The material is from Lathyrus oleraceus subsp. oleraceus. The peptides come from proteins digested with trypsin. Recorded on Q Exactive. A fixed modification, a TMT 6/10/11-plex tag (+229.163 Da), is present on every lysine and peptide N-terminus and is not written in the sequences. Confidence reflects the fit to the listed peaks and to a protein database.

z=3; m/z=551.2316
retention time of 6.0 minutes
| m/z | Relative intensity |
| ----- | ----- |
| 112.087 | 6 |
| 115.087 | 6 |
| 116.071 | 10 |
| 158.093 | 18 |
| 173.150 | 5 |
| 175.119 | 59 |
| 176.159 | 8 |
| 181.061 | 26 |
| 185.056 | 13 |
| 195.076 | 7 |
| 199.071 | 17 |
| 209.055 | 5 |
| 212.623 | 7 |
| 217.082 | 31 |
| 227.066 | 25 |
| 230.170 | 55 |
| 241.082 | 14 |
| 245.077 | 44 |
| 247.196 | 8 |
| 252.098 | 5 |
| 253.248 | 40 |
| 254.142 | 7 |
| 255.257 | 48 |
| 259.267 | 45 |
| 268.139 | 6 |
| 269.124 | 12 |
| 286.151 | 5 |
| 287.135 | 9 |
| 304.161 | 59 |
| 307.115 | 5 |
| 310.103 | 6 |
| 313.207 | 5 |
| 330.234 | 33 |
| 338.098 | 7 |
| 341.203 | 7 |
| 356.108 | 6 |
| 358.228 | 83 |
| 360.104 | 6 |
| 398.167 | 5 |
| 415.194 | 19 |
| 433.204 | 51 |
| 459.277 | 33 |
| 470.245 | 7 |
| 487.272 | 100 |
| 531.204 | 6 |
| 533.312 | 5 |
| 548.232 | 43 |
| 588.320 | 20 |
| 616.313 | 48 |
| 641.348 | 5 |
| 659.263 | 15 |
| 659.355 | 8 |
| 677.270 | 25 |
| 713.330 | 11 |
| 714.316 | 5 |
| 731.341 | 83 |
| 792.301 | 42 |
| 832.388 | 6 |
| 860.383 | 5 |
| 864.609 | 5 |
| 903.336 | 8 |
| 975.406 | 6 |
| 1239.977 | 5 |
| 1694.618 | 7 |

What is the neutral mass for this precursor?
Mass (neutral) 1650.673 Da, computed as (m/z − 1.00728) × 3.

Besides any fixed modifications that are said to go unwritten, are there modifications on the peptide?
No modifications to list.

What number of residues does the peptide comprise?
Number of residues: 11.

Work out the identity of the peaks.
R-17 immonium 112.087, y1-17 158.093, y1 175.119, ED-28 internal 217.082, ED-18 internal 227.066, whole tag 230.170, ED internal 245.077, y2-18 286.151, y2-17 287.135, y2 304.161, a1 330.234, b1 358.228, DED internal 360.104, y3-18 415.194, y3 433.204, a2 459.277, b2-17 470.245, b2 487.272, y4-17 531.204, y4 548.232, a3 588.320, b3 616.313, y5-18 659.263, y5 677.270, b4-18 713.330, b4-17 714.316, b4 731.341, y6 792.301, a5 832.388, b5 860.383, y7-18 903.336, b6 975.406

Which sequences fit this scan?
QEEDEDEDEER
Confidence: 99%
Lower-ranked matches: none

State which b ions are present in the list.
b1, b2, b3, b4, b5 and b6.